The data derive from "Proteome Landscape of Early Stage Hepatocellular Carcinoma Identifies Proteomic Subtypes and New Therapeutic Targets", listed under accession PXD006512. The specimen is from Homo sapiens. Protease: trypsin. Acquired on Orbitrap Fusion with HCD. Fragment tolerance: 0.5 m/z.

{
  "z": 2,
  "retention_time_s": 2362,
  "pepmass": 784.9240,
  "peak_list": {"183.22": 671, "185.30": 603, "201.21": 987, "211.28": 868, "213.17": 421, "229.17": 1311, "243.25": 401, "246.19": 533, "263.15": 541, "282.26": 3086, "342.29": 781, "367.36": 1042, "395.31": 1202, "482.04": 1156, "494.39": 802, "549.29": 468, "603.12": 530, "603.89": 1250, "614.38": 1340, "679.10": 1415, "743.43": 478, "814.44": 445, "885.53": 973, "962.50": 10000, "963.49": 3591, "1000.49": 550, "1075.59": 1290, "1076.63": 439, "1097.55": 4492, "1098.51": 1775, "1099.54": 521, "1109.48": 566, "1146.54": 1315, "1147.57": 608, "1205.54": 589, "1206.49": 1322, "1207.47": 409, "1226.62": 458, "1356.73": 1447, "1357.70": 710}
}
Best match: VIPLAIPQC(cam)GK(cam)C(cam)R - 35%
Peak labels:
m/z 185.30: a2
m/z 213.17: b2
m/z 282.26: a3
m/z 395.31: a4
m/z 482.04: y7++
m/z 494.39: b5
m/z 679.10: y11++
m/z 814.44: b8-H2O
m/z 962.50: y7
m/z 963.49: y7 iso1
m/z 1075.59: y8
m/z 1076.63: y8 iso1
m/z 1146.54: y9
m/z 1147.57: y9 iso1
m/z 1356.73: y11
m/z 1357.70: y11 iso1